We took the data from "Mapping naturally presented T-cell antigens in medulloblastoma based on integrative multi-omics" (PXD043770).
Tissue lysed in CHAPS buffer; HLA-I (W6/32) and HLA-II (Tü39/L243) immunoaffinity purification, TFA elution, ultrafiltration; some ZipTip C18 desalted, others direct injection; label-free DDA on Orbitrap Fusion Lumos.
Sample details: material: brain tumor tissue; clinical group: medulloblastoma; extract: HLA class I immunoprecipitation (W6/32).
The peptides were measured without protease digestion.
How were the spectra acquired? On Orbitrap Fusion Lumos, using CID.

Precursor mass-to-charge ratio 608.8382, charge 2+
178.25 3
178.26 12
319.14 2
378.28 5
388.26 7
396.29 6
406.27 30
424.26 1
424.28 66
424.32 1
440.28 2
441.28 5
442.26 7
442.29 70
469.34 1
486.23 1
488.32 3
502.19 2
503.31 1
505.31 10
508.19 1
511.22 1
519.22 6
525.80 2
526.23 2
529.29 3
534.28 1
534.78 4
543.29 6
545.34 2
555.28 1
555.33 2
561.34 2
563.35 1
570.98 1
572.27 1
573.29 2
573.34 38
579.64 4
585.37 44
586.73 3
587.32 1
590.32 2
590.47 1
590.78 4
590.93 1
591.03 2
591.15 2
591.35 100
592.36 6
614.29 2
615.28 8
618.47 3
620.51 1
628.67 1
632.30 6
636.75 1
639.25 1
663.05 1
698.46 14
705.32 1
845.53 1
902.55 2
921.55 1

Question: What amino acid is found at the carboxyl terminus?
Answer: That is leucine or isoleucine (L/I).

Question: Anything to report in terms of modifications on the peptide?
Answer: No, none.

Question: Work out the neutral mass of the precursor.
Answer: The calculation (m/z − 1.00728) × 2 returns 1215.662 Da.

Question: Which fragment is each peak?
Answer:
y4	488.32
y5 +P	585.37
y6 +L	698.46
y7 +F	845.53
y8 +G	902.55
b5	519.22
b6 +L	632.30
b10^2	543.29
b5-NH3	502.19
b6-H2O	614.29
b6-NH3	615.28
b10-H2O^2	534.28
b10-NH3^2	534.78

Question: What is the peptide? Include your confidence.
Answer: AENGFLPSRLL
Conf.: near certain